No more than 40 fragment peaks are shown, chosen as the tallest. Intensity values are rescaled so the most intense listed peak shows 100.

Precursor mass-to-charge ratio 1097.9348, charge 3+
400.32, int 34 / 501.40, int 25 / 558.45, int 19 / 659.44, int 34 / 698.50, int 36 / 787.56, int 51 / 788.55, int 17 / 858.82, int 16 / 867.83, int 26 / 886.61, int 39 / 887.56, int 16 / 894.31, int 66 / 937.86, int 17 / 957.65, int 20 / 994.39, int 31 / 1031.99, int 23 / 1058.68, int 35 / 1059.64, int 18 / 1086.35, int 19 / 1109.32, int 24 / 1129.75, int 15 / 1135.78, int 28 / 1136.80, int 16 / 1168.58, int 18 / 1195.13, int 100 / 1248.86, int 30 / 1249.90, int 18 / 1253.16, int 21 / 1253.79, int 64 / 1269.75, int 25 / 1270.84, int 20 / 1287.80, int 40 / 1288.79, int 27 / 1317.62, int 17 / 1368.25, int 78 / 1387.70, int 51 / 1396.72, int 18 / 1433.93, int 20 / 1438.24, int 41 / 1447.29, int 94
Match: (+229.16)-SPGVQPQLVLGGAAQTASLGTATAVQTGTPQR
Estimated confidence: 99%
Modified residues: a TMT 6/10/11-plex tag on the N-terminus
Elemental formula: C138[13C]4H240N41[15N]O47
Theoretical neutral mass: 3290.7786 Da
Error: +1.2 ppm
Matched intensity: 70%
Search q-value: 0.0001
Taxon: Homo sapiens
Neutral mass: 3290.783 Da
Order not shown by the fragments: S1-Q5, P6-V9, G11-A13, A14-T16, A17-L19, P30-R32
Interpreted peaks: y3 400.32, y4 501.40, y5 558.45, y6 659.44, b5 698.50, y7 787.56, y7 iso1 788.55, b16-H2O(2+) 858.82, b16(2+) 867.83, y8 886.61, y8 iso1 887.56, b17-H2O(2+) or y18(2+) 894.31, b18-H2O(2+) 937.86, y9 957.65, y21(2+) or b19-H2O(2+) 994.39, b20(2+) 1031.99, y10 1058.68, y10 iso1 1059.64, y11 1129.75, b9 1135.78, b9 iso1 1136.80, b23(2+) 1168.58, b10 1248.86, b10 iso1 1249.90, b25(2+) 1253.16, y13-H2O 1269.75, y13-H2O iso1 1270.84, y13 1287.80, y13 iso1 1288.79, b26(2+) 1317.62, b27(2+) 1368.25, b28(2+) 1396.72, b13 1433.93

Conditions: The specimen is from Homo sapiens. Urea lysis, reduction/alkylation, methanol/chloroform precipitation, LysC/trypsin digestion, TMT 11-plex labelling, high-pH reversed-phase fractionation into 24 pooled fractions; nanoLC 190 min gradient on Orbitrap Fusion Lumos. Conditions of this sample: run type: fraction series; strain: Jurkat; material: cells; health: T-cell acute lymphoblastic leukemia cell line; time: 4 hours; tmt channels: vehicle (DMSO) x3, ALV1 1 µM, ALV2 1 µM; fraction: 12. The peptides come from proteins digested with trypsin. Which instrument and fragmentation? Orbitrap Fusion Lumos and CID. Low-resolution MS/MS; allow 0.5 m/z on fragment masses.